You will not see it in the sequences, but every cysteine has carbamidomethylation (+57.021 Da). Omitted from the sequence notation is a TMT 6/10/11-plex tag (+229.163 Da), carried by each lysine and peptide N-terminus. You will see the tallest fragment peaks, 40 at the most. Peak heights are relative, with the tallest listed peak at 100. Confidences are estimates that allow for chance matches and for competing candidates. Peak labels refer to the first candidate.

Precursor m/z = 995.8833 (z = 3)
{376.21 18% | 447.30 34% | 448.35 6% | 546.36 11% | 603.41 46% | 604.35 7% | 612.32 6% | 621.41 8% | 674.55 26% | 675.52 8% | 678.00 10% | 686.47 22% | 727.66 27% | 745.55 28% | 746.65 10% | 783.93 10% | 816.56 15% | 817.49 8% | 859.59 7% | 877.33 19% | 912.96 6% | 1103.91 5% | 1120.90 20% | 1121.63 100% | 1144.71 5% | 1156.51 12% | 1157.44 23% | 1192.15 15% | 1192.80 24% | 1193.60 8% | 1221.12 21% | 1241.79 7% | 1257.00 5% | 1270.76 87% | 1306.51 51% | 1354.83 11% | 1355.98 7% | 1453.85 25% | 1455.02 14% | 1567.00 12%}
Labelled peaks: y1 +K = 376.21; y2 +A = 447.30; y3 +V = 546.36; y4 +G = 603.41; y5 +A = 674.55; y6 +A = 745.55; y7 +A = 816.56; b4 = 686.47; b9 = 1241.79; b9(2+) = 621.41; b10 +L = 1354.83; b10(2+) = 678.00; b11 +V = 1453.85; b12 +L = 1567.00; b12(2+) = 783.93; b14(2+) +DA = 877.33; b19(2+) = 1120.90; b20(2+) +A = 1156.51; b21(2+) +A = 1192.15; b22(2+) +G = 1221.12; b11(2+) or y6-H2O = 727.66; y2 iso1 = 448.35; y4 iso1 = 604.35; y5 iso1 = 675.52; y6 iso1 = 746.65; y7 iso1 = 817.49; b10 iso1 = 1355.98; b11 iso1 = 1455.02
Matches:
- QVTQPDETLLVLDAMTGQAAAGVAK, probability 99%
PTMs: only the fixed ones
Molecular formula: C124[13C]8H223N31[15N]2O42S
Mass error: +0.8 ppm
Matched intensity: 58%
Measured neutral mass: 2984.628 Da

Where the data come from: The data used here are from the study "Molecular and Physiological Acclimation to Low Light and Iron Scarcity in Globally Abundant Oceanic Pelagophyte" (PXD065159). Organism(s): Pelagomonas calceolata. The protease here was trypsin. Recorded with CID fragmentation (instrument: LTQ Orbitrap Velos). The fragment scans are low resolution (about ±0.5 m/z).